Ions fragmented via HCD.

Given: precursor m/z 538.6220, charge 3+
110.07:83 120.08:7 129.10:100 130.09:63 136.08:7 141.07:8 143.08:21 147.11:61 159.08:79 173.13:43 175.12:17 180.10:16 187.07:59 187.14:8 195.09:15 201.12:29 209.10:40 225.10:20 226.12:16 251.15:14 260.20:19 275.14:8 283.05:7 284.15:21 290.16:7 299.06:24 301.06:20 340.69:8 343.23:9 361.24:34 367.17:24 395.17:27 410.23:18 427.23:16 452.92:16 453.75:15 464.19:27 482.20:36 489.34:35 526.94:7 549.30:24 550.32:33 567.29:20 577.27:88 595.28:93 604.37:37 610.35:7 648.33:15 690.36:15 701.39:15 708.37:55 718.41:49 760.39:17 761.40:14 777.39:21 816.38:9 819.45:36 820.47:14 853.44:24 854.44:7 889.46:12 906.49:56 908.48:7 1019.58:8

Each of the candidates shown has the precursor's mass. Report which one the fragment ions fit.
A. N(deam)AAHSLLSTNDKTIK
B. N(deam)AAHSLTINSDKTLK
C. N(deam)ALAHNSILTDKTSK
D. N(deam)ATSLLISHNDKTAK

Option A. The b and y ion matches total 17 for A, 11 for B, 2 for C and 3 for D.

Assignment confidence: very high, 99%
Peaks accounted for:
ion	m/z
y(1)-H2O+	129.10
b(6)+	595.28
b(6)-H2O+	577.27
H immonium	110.07
a(2)+	159.08
y(1)-NH3+	130.09
y(1)+	147.11
b(2)+	187.07
y(8)+	906.49
b(7)+	708.37
y(6)+	718.41
internal-SL-CO	173.13
internal-AH	209.10
y(5)+	604.37
b(5)+	482.20
y(7)+	819.45
y(4)+	489.34
y(3)+	361.24
internal-SL	201.12
b(4)+	395.17
b(5)-H2O+	464.19
a(4)+	367.17
internal-AA	143.08
b(8)-H2O+	777.39
internal-HS	225.10
a(6)+	567.29
y(2)+	260.20
y(7)++	410.23
y(12)+++	452.92
b(7)-H2O+	690.36
y(8)++	453.75
y(6)-NH3+	701.39
y(8)-NH3+	889.46
y(3)-H2O+	343.23
y(9)+	1019.58
y(11)++	610.35